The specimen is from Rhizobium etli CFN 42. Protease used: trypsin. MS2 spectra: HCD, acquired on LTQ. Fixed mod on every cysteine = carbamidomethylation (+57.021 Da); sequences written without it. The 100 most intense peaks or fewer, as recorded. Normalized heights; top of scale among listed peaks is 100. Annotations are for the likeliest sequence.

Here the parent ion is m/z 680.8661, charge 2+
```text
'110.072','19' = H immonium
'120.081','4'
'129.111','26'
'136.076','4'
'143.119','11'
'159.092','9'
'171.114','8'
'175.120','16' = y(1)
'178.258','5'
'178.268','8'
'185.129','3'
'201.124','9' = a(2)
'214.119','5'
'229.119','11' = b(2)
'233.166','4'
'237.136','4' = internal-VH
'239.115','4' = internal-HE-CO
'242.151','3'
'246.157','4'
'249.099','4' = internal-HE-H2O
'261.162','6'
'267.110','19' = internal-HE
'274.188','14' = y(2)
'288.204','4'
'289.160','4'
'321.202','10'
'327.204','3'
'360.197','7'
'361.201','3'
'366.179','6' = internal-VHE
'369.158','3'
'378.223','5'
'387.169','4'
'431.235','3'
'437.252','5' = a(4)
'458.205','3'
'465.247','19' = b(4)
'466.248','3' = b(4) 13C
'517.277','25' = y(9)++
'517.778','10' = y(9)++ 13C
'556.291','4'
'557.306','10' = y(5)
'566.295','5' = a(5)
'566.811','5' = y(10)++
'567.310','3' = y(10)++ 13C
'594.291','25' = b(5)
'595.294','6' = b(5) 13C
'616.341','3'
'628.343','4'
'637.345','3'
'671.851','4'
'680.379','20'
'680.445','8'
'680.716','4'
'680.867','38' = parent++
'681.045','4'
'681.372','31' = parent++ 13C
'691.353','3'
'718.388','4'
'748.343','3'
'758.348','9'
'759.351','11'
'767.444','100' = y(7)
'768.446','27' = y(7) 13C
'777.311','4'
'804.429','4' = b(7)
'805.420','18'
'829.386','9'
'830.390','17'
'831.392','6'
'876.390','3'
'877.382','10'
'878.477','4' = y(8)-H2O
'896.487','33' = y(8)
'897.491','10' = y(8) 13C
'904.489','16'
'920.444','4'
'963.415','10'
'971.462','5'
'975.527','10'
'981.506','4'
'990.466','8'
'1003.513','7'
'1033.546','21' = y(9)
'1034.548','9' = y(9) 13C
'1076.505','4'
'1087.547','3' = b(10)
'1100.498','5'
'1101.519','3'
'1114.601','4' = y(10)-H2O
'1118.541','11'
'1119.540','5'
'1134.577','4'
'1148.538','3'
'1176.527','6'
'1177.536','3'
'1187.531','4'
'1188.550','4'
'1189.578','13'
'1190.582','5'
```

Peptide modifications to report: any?
None.

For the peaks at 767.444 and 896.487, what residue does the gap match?
They sit 129.043 apart, and that matches glutamate (E) (residue mass 129.043).

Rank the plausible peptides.
DLVHEPLPGEVR
Estimated confidence: 99%

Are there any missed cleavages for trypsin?
There are none.